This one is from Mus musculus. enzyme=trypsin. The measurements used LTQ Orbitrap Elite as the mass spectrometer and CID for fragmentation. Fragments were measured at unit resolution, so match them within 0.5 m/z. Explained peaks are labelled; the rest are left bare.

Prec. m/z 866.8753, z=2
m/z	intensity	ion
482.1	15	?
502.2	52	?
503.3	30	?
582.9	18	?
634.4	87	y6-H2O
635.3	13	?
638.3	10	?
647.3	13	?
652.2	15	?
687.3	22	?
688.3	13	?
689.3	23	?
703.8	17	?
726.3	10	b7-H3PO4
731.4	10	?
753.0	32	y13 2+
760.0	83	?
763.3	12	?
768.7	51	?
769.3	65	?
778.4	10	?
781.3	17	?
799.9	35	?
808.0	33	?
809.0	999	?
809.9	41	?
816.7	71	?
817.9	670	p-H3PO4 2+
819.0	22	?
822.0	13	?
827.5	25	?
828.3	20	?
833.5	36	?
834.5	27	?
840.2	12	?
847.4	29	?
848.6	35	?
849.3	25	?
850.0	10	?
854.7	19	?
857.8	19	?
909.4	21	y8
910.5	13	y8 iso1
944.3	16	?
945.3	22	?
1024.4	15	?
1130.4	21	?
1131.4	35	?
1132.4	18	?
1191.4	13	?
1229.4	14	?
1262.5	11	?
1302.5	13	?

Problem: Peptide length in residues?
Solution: 15 residues long.

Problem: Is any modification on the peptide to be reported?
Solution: Yes. To report: phosphorylation on S6 and phosphorylation on S12.

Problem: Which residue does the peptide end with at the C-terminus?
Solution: K, lysine.

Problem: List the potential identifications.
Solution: EVIEAS[Phospho]DKEGLS[Phospho]PAK [high, 99%]